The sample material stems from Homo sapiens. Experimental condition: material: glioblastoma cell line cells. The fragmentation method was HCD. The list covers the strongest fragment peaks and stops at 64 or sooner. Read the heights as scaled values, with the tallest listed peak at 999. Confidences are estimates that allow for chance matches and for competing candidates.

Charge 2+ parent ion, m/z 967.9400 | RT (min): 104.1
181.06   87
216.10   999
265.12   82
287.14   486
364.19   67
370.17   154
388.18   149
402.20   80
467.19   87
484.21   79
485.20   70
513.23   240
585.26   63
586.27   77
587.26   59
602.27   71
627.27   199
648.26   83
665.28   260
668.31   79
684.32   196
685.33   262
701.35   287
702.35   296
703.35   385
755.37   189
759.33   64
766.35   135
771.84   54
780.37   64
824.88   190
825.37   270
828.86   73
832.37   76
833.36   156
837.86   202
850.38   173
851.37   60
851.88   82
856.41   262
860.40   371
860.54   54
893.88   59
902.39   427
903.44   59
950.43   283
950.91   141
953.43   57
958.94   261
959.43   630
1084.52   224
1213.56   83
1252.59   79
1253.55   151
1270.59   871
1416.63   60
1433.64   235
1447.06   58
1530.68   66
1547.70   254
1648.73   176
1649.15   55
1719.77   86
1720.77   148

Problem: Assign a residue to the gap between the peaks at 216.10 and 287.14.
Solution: That is a gap of 71.04, so it matches alanine (A) (residue mass 71.04).

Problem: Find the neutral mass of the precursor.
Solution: With 1.00728 as the proton mass, (m/z − 1.00728) × 2 = 1933.865 Da.

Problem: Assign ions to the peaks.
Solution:
* 513.23 = y4
* 627.27 = y5 +N
* 755.37 = y6 +K
* 856.41 = y7 +T
* 1084.52 = y9 +DL
* 1213.56 = y10 +E
* 1270.59 = y11 +G
* 1433.64 = y12 +Y
* 1547.70 = y13 +N
* 1648.73 = y14 +T
* 824.88 = y14++
* 1719.77 = y15 +A
* 860.40 = y15++
* 216.10 = b2 +SQ
* 287.14 = b3 +A
* 388.18 = b4 +T
* 665.28 = b6 +NY
* 780.37 = b14++
* 837.86 = b15++ +D
* 902.39 = b16++ +E
* 1252.59 = y11-H2O
* 1253.55 = y11-NH3
* 1416.63 = y12-NH3
* 1530.68 = y13-NH3
* 851.88 = y15-NH3++
* 370.17 = b4-H2O
* 484.21 = b5-H2O
* 485.20 = b5-NH3
* 648.26 = b6-NH3
* 833.36 = b8-H2O
* 771.84 = b14-NH3++
* 828.86 = b15-H2O++
* 893.88 = b16-NH3++
* 958.94 = precursor-H2O++
* 959.43 = precursor-NH3++
* 825.37 = y14++ M+1
* 1720.77 = y15 M+1

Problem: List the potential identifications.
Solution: {"SQATNYGEDLTKNHDEL": "confident"}

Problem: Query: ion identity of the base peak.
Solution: Assignment for m/z 216.10: b2, i.e. the first 2 residues (SQ), charge 1+.

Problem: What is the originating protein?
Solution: Reticulocalbin-1 (RCN1, Q15293), residues 315 to 331.

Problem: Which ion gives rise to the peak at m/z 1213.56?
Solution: What appears at m/z 1213.56 is y10, namely the last 10 residues (EDLTKNHDEL), charge 1+.